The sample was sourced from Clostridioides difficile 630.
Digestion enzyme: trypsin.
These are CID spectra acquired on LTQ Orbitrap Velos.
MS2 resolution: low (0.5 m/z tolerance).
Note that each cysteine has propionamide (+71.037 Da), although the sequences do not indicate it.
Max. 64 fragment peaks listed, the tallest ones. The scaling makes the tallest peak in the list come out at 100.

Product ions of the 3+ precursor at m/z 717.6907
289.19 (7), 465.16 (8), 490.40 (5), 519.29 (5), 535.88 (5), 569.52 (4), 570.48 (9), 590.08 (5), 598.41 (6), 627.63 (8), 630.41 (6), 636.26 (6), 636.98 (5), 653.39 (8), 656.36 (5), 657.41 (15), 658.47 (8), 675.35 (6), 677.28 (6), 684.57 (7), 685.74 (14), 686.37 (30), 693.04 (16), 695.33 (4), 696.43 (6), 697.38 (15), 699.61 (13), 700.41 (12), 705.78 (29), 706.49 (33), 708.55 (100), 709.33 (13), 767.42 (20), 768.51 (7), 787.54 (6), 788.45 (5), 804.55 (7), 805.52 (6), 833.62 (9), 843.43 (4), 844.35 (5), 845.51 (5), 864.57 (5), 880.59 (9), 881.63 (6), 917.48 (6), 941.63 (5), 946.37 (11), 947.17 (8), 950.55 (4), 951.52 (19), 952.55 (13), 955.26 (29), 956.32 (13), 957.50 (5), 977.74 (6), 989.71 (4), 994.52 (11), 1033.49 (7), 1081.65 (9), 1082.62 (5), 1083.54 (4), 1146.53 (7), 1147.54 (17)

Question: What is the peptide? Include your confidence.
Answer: LENEKNDLNSNLNYTLEK (near certain)

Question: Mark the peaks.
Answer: 955.26 y16²⁺, 767.42 y6, 693.04 b12²⁺, 994.52 y8, 880.59 y7, 570.48 b10-H2O²⁺, 833.62 y14²⁺, 1081.65 y9, 653.39 y5, 768.51 y6 isotope, 881.63 y7 isotope, 598.41 y10²⁺, 535.88 b9²⁺, 490.40 y4, 1082.62 y9 isotope, 843.43 b7

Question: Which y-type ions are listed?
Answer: y4, y5, y6, y7, y8, y9, y10, y14 and y16.

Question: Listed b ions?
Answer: b7, b9 and b12.

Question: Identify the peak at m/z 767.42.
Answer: The ion observed at m/z 767.42 is y6. It represents the last 6 residues (NYTLEK), charge 1+.

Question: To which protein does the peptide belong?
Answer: Chromosome partition protein Smc (smc, Q18BB2), residues 750 to 767.